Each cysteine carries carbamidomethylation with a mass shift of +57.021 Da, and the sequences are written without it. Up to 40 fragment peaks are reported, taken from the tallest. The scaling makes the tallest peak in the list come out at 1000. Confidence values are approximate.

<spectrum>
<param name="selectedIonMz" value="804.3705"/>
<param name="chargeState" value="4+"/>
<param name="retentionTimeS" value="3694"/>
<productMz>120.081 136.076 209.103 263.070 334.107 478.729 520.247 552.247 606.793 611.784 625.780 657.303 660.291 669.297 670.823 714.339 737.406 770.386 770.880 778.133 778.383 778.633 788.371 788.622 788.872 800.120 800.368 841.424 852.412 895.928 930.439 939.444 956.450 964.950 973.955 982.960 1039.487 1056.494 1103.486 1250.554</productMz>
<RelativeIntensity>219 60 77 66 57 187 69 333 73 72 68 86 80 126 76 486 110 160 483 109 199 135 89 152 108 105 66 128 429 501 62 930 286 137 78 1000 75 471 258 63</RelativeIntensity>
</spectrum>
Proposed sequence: M(ox)STLHALADM(ox)FSSSYLSQSLCDTFASRR
Estimated probability: 99%
Calculated mass: 3213.4529 Da; Share of listed intensity explained: 91%; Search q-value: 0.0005; Protein match: Condensin complex subunit 1 (dpy-28, Q9U2M1); Location: 396-423; Protein's organism: Caenorhabditis elegans; Measured neutral mass: 3213.453 Da
Annotated peaks: y6+ at 737.406, y10++ at 606.793, y11++ at 670.823, y12++ at 714.339, y13++ at 770.880, y14++ at 852.412, y15++ at 895.928, y16++ at 939.444, y17++ at 982.960, y18++ at 1056.494, b6+ at 657.303, b7+ at 770.386, b8+ at 841.424, b9+ at 956.450, b9++ at 478.729, b10+ at 1103.486, b10++ at 552.247, b11+ at 1250.554, b11++ at 625.780, b12++ at 669.297, y16-H2O++ at 930.439, y17-H2O++ at 973.955, b10-CH4SO+ at 1039.487, b12-H2O++ at 660.291, precursor-CH4SO++++ at 788.371, precursor-NH3++++ at 800.120, internal-HA at 209.103, internal-DM(ox) at 263.070, internal-ADM(ox) at 334.107, imm. F at 120.081, imm. Y at 136.076, precursor-CH4SO++++ 13C at 788.622, precursor-CH4SO++++ 13C2 at 788.872, precursor-NH3++++ 13C at 800.368

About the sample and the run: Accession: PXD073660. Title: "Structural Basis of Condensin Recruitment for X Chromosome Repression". The sample originates from Caenorhabditis elegans. Recombinant proteins cross-linked with 0.5 mM BS3, cross-linked bands excised from SDS-PAGE, in-gel trypsin digest; Vanquish Neo with 50 cm µPAC Neo column, 60 min gradient; Orbitrap Ascend DDA, stepped HCD. Experimental condition: treatment: BS3 cross-linking; dose: 0.5 mM BS3; extract: in-gel trypsin digest of cross-linked bands. enzyme=trypsin. These spectra were measured on Orbitrap Ascend.